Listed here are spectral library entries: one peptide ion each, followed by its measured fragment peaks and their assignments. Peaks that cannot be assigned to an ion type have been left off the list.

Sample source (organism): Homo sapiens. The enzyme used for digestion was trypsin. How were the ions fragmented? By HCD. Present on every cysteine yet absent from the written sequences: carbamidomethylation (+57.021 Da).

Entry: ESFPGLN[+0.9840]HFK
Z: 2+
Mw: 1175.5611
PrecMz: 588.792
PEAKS
102.056, 530 (a1)
110.072, 1185 (imm. H)
120.082, 9999 (imm. F)
129.103, 1235 (y1-H2O)
130.087, 787 (y1-NH3)
147.114, 1274 (y1)
155.082, 414 (int PG)
189.088, 598 (a2)
199.072, 1935 (b2-H2O)
217.083, 1213 (b2)
253.094, 385 (int N[+0.9840]H)
285.136, 521 (int HF)
294.183, 740 (y2)
346.142, 568 (b3-H2O)
383.194, 582 (int PGLN[+0.9840])
407.218, 3515 (y7²⁺)
431.242, 1094 (y3)
480.752, 382 (y8²⁺)
520.254, 862 (int PGLN[+0.9840]H)
546.269, 452 (y4)
667.323, 849 (int PGLN[+0.9840]HF)
716.376, 1367 (y6)
813.429, 3496 (y7)
Certainty: 99%

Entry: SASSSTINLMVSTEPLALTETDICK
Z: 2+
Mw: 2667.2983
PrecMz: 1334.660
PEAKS
228.134, 1372 (int IN)
307.143, 2751 (y2)
315.129, 607 (b4-H2O)
420.227, 857 (y3)
503.210, 2314 (b6-H2O)
636.303, 2529 (y5)
731.327, 698 (b8-NH3)
765.343, 1904 (y6)
843.420, 1634 (b9-H2O)
844.415, 1698 (b9-NH3)
861.433, 3962 (b9)
866.391, 3952 (y7)
975.454, 688 (b10-NH3)
979.476, 2571 (y8)
1050.511, 2110 (y9)
1074.535, 684 (y19²⁺)
1242.634, 619 (y11-H2O)
1260.651, 8998 (y11)
1389.684, 2112 (y12)
1490.746, 2685 (y13)
1491.739, 2988 (y13 13C)
1577.771, 7441 (y14)
1578.776, 9999 (y14 13C)
1676.847, 3886 (y15)
1677.841, 5185 (y15 13C)
1807.889, 2600 (y16)
1920.983, 652 (y17)
2034.996, 699 (y18)
Certainty: 99%

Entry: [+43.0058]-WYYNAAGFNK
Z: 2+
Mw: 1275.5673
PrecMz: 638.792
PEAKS
120.081, 945 (imm. F)
129.102, 3226 (y1-H2O)
136.076, 5753 (imm. Y)
147.113, 1313 (y1)
159.092, 9999 (imm. W)
202.098, 4657 (a1)
230.092, 7848 (b1)
244.129, 1694 (y2-NH3)
261.156, 3776 (y2)
276.134, 839 (int AGF)
278.114, 1514 (int YN)
299.140, 1303 (int YY-CO)
314.146, 1339 (int NAAG)
327.133, 921 (int YY)
349.151, 1450 (int YNA)
393.156, 1735 (b2)
408.224, 2157 (y3)
441.177, 1032 (int YYN)
465.245, 5444 (y4)
536.283, 3539 (y5)
607.320, 3514 (y6)
704.339, 1110 (y7-NH3)
721.364, 3723 (y7)
867.398, 1059 (y8-NH3)
884.427, 4987 (y8)
1047.490, 3080 (y9)
Certainty: 99%